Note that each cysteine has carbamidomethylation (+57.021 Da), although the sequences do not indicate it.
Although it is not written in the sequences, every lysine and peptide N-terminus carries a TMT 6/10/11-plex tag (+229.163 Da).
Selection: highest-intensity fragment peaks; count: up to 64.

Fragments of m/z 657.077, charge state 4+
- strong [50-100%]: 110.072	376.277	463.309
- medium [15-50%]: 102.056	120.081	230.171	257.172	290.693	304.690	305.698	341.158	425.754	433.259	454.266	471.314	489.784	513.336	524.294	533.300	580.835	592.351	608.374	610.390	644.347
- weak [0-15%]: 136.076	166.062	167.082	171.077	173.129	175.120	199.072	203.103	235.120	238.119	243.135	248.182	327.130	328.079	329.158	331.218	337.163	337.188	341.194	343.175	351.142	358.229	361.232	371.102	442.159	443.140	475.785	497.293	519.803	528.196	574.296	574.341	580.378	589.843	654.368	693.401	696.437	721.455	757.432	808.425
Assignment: QLHIEGASLELS(ph)DDDTESK (75%) / QLHIEGAS(ph)LELSDDDTESK (25%)
Species: Mus musculus
Ion assignments, taking the likeliest candidate: 102.056 -> E immonium, 110.072 -> H immonium, 230.171 -> whole tag, 243.135 -> int IE, 304.690 -> b3++, 358.229 -> b1, 361.232 -> b4++, 376.277 -> y1, 425.754 -> b5++, 454.266 -> b6++, 463.309 -> y2, 471.314 -> b2, 489.784 -> b7++, 524.294 -> b8-H2O++, 533.300 -> b8++, 574.341 -> y3-H2O, 580.378 -> a3, 580.835 -> b9-H2O++, 589.843 -> b9++, 592.351 -> y3, 608.374 -> b3, 654.368 -> b10++, 693.401 -> y4, 721.455 -> b4, 808.425 -> y5

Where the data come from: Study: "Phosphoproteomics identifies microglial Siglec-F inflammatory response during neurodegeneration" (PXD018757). Organism: Mus musculus. The sample: method: TMT labelled, phosphopeptide enrichment, LC-MS/MS. The sample was digested using trypsin. The spectra were recorded with HCD fragmentation.